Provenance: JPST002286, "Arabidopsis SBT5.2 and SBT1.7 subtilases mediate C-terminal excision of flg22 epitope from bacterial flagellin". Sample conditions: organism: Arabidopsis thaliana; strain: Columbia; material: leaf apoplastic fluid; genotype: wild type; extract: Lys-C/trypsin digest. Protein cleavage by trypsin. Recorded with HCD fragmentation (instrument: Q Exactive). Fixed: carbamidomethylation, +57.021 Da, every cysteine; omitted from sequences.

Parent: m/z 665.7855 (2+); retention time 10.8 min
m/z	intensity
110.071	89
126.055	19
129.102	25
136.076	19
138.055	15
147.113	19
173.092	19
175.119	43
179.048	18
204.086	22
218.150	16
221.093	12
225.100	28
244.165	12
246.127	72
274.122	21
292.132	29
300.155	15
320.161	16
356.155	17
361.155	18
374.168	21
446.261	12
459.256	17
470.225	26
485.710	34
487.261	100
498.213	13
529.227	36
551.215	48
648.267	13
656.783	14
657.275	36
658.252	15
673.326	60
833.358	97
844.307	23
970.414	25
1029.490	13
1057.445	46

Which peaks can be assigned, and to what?
y1 +R 175.12, y4 +PSQ 487.26, y6 +GE 673.33, y7 +C 833.36, y8 +H 970.41, y8(2+) 485.71, y9 +S 1057.45, y9(2+) 529.23, b2 +CL 274.12, b3 +S 361.16, b4 +H 498.21, b7 +CGE 844.31, a2 246.13, parent-18(2+) 656.78, parent-17(2+) 657.28, internal-SH 225.10, imm H 110.07

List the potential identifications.
CLSHCGEPSQR (99%)